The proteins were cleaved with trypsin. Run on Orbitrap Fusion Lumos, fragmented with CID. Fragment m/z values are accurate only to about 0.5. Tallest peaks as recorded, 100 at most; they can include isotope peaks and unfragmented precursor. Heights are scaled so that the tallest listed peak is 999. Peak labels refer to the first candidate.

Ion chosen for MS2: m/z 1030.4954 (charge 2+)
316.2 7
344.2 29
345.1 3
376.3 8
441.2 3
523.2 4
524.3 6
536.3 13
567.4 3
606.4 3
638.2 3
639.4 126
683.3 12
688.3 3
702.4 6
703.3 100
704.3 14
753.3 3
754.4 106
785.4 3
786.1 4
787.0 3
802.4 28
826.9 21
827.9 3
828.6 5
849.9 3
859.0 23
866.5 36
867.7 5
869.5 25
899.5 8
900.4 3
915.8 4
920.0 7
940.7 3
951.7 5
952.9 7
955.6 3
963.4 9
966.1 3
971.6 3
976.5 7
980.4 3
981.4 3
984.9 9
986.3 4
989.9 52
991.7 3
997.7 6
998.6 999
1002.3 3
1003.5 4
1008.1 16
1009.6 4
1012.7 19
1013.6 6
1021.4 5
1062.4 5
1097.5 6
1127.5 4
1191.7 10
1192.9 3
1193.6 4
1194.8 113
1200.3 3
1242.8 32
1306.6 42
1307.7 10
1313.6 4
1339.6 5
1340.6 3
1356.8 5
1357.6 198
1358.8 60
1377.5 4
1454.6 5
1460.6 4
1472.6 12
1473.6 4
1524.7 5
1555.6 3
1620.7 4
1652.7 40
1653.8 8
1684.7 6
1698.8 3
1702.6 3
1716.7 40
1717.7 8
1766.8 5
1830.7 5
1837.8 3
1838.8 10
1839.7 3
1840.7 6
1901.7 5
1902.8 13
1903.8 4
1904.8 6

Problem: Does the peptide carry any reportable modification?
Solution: Yes, record a TMT 6/10/11-plex tag on the N-terminus, oxidation on M3, carbamidomethylation on C12 and a TMT 6/10/11-plex tag on K13.

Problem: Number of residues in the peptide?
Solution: Its length is 13 residues.

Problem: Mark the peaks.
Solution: 754.4 -> y4, 869.5 -> y5, 998.6 -> y6, 1194.8 -> y8, 1357.6 -> y9, 1716.7 -> y12, 859.0 -> y12++, 344.2 -> b1, 703.3 -> b4, 866.5 -> b5, 1306.6 -> b9, 704.3 -> b4 iso1, 1307.7 -> b9 iso1, 1358.8 -> y9 iso1, 1717.7 -> y12 iso1

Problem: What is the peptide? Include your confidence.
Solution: (+229.16)-NPM(+15.99)DYPVEDAFC(+57.02)K(+229.16) (high); else (+229.16)-NP(+15.99)MDYPVEDAFC(+57.02)K(+229.16) (very low)
Localization is not certain.

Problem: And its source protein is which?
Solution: Retinoic acid-induced protein 3 (GPRC5A, Q8NFJ5), residues 273 to 285.

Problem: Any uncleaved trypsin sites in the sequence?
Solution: Missed sites: 0.

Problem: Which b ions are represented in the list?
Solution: b1, b4, b5 and b9.